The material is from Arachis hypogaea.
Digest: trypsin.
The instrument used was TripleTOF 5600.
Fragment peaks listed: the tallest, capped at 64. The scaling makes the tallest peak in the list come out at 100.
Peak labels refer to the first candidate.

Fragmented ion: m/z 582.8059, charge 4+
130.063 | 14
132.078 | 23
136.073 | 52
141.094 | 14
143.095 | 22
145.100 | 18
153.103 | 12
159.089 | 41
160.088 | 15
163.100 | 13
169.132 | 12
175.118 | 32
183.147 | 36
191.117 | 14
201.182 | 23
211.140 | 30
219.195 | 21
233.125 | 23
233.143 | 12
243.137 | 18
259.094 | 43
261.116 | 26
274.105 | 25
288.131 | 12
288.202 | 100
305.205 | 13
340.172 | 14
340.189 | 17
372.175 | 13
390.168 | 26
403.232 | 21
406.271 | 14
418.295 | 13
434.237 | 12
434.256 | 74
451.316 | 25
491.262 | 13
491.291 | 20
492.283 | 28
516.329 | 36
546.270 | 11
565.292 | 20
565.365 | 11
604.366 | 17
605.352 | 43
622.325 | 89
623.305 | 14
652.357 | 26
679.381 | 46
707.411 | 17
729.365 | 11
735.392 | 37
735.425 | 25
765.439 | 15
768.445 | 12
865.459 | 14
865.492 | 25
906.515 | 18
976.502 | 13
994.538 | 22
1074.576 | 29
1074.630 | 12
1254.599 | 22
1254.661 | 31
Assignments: 175.118 -> y1; 288.202 -> y2; 403.232 -> y3; 679.381 -> y5; 340.189 -> y5(2+); 865.459 -> y6; 1254.599 -> y9; 434.256 -> b1; 565.292 -> b2; 622.325 -> b3; 735.392 -> b4; 1074.576 -> b7; 976.502 -> y7-H2O
Suggested sequence: [iTRAQ8plex]-EMGLPLEPYEWYLDLR
Match confidence: 99%
Chemical formula: C102[13C]7H162N23[15N]O30S
Intensity explained: 33%
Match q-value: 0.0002
Stretches of unproven order: P5-E7, P8-E10, Y12-L13